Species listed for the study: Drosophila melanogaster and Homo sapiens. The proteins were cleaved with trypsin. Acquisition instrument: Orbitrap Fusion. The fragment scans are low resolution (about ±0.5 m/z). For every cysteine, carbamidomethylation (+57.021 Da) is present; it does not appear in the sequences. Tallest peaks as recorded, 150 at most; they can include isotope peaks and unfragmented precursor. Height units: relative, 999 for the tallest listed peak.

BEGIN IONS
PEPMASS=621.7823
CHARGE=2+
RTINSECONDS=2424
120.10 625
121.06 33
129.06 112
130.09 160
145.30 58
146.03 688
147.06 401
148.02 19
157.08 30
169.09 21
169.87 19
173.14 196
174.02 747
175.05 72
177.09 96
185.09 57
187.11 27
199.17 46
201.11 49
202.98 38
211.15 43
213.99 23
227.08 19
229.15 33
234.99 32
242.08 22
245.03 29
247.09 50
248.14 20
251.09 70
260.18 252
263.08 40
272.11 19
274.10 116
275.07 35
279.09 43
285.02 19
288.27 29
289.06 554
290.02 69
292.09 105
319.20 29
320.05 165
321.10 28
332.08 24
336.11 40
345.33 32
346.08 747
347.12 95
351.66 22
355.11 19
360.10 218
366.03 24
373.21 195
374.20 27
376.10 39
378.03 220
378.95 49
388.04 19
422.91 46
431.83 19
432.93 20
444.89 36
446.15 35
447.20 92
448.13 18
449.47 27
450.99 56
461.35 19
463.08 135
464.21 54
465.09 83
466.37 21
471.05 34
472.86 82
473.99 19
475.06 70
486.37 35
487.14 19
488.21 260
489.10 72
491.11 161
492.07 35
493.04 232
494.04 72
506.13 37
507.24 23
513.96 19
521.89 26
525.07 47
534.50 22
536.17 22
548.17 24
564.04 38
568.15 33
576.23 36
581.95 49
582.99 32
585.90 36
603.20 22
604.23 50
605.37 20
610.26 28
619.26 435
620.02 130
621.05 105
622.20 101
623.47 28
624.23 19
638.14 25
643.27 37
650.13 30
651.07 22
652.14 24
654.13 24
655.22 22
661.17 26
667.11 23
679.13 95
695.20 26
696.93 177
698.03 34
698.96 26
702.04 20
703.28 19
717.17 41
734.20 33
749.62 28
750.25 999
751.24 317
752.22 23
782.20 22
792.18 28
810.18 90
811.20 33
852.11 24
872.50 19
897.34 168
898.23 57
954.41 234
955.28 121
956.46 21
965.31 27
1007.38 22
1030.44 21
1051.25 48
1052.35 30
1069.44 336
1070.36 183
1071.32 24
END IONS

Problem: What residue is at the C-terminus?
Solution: Lysine, symbol K.

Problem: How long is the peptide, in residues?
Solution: The peptide has 10 residues.

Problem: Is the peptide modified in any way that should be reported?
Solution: Yes, the peptide has acetylation on the N-terminus.

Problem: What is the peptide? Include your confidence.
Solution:
1. [Acetyl]-MDGFMMDIIK 99%

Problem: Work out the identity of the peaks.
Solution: 120.10 immonium F | 129.06 y1-H2O | 130.09 y1-NH3 | 146.03 a1 | 147.06 y1 | 174.02 b1 | 242.08 y2-H2O | 260.18 y2 | 289.06 b2 | 346.08 b3 | 373.21 y3 | 374.20 y3 iso1 | 465.09 a4 | 475.06 b4-H2O | 488.21 y4 | 489.10 y4 iso1 | 493.04 b4 | 494.04 b4 iso1 | 619.26 y5 | 750.25 y6 | 751.24 y6 iso1 | 897.34 y7 | 898.23 y7 iso1 | 954.41 y8 | 955.28 y8 iso1 | 965.31 b8-H2O | 1069.44 y9 | 1070.36 y9 iso1

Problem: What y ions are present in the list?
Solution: y1, y2, y3, y4, y5, y6, y7, y8 and y9.

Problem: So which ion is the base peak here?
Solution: At m/z 750.25 the ion is y6, which denotes the last 6 residues (MMDIIK), charge 1+.